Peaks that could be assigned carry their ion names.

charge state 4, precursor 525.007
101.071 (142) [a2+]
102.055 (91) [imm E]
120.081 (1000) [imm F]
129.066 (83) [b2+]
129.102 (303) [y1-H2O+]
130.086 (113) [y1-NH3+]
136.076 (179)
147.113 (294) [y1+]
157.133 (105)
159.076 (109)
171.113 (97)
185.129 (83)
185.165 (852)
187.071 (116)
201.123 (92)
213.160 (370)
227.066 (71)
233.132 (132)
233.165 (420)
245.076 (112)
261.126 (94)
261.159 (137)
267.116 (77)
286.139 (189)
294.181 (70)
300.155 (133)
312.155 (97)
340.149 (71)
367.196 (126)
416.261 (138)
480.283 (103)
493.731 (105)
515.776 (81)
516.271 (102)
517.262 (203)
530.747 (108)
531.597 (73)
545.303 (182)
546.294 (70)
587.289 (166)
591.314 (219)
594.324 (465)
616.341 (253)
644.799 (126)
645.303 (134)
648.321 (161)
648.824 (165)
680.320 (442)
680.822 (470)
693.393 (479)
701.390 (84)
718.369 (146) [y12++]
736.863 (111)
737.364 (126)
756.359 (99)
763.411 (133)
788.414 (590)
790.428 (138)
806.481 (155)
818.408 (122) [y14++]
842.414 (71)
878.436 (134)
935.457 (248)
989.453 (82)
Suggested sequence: GAFGEAEAEAKFEAWKNNK
Match confidence: highly likely
Modifications: none | Molecular formula: C94H137N25O30 | Calculated mass: 2095.9963 Da | Explained intensity: 19% | Bond coverage: 4 of 18 | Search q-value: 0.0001 | Observed mass: 2095.999 Da | Residues whose order the peaks leave open: G1-A2, F3-E5, A6-E7, A8-N18
Another precursor seems to contribute: LGDFAEGIAR (2+, m/z 524.77): b2+ 171.113, b3+ 286.139, y4+ 416.261, y5+ 545.303, y6+ 616.341, y7+ 763.411, y8+ 878.436, y9+ 935.457

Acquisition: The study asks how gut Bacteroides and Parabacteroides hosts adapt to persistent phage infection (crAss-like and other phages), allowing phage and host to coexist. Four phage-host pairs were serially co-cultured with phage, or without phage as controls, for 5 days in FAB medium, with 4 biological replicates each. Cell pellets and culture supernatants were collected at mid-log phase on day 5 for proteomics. The enzyme used for digestion was trypsin. How were the spectra acquired? On Orbitrap Exploris 480, using HCD.